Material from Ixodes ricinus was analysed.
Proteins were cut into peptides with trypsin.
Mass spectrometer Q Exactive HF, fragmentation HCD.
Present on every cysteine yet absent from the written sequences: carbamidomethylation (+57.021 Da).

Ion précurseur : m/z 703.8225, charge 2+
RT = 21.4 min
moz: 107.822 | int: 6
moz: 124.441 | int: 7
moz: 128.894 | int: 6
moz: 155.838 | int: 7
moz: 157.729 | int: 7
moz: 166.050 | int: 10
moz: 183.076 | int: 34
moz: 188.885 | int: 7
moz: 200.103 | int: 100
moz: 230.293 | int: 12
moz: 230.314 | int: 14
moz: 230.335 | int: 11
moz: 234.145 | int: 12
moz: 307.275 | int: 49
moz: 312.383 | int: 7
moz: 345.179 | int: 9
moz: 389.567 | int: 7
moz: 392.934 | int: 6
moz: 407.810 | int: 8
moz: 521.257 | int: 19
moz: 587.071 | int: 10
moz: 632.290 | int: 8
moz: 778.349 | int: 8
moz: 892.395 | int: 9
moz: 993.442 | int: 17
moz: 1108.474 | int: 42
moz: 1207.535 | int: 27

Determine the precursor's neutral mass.
From (m/z − 1.00728) × 2 we get 1405.630 Da.

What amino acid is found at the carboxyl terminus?
K (lysine).

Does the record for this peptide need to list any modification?
None to report.

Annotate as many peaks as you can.
200.103: b(2); 1108.474: y(10); 183.076: b(2)-NH3; 1207.535: y(11); 521.257: y(5); 993.442: y(9); 234.145: y(2); 345.179: y(3)-H2O; 892.395: y(8); 632.290: y(6)-NH3; 778.349: y(7)

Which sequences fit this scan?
{"AQVDTNEQGTESK": 0.99}